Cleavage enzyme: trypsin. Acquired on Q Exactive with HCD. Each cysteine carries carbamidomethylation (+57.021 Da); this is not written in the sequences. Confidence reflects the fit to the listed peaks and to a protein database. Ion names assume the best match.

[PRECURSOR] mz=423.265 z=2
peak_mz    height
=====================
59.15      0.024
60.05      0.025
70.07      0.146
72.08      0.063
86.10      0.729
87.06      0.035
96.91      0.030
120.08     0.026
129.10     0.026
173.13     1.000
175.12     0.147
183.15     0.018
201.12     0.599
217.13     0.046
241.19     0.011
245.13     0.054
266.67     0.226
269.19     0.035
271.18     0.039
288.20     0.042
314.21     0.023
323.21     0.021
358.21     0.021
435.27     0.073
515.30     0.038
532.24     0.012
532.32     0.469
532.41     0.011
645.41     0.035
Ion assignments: a1 (60.05), Imm-P (70.07), Imm-L/I (86.10), Imm-F (120.08), a2 (173.13), y1 (175.12), b2 (201.12), int(PF-CO) (217.13), int(PF) (245.13), y4^2+ (266.67), y2-NH3 (271.18), y2 (288.20), b3 (314.21), y5^2+ (323.21), int(IPF) (358.21), y3 (435.27), y4-NH3 (515.30), y4 (532.32), y5 (645.41)
ID: SLIPFLR
Posterior probability: 0.99
Mods: none; Share of listed intensity explained: 93%; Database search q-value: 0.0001